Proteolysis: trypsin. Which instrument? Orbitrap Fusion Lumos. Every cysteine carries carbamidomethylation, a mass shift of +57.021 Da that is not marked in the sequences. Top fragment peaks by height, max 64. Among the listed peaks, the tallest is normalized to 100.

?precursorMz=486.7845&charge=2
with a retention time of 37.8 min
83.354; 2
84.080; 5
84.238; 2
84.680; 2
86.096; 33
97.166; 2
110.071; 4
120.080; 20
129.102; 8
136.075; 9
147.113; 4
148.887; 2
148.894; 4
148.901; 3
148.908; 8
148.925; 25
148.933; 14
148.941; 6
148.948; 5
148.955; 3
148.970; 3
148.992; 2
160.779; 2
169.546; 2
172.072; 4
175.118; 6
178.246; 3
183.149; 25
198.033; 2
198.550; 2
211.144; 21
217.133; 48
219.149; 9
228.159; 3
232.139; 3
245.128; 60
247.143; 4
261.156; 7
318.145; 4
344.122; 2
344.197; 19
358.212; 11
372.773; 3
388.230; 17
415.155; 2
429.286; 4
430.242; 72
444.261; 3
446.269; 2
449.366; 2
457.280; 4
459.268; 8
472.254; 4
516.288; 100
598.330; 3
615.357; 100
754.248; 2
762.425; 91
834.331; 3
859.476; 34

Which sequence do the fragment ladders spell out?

The precursor, m/z 486.7845 with charge state 2+, has neutral mass 971.554 Da.

y series, read from the C-terminus, beginning at water plus a proton (19.018):
y1 175.118: +156.100 = R
y2 232.139: +57.021 = G
y? 388.230: +156.091 = a gap (could be R, or G + V, in either order)
y? 459.268: +71.038 = A
y? 516.288: +57.020 = G
y? 615.357: +99.069 = V
y? 762.425: +147.068 = F
y? 859.476: +97.051 = P
How far from the last y ion to MH+? 113.09 = L/I

b fragments, read from the N-terminus, starting with one proton (1.007):
b2 211.144: +210.137 = a gap (could be L/I + P, in either order)
b3 358.212: +147.068 = F
b4 457.280: +99.068 = V

Together the steps give LPFVGA<gap 156.091>GR, with each open stretch written as its mass. Mass does not tell L from I, so L stands for either.

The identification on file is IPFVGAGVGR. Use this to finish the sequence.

156.091 Da is GV, whose residues add up to 156.090.
Total: 971.555 Da calculated, 971.554 Da from the precursor.

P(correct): 99%
Fragment annotation: 86.096: immonium L/I, 120.080: immonium F, 175.118: y1, 183.149: a2, 211.144: b2, 217.133: PF-CO internal, 219.149: FV-CO internal, 232.139: y2, 245.128: PF internal, 247.143: FV internal, 344.197: PFV internal, 358.212: b3, 388.230: y4, 429.286: a4, 430.242: y9²⁺, 457.280: b4, 459.268: y5, 472.254: PFVGA internal, 516.288: y6, 598.330: y7-NH3, 615.357: y7, 762.425: y8, 859.476: y9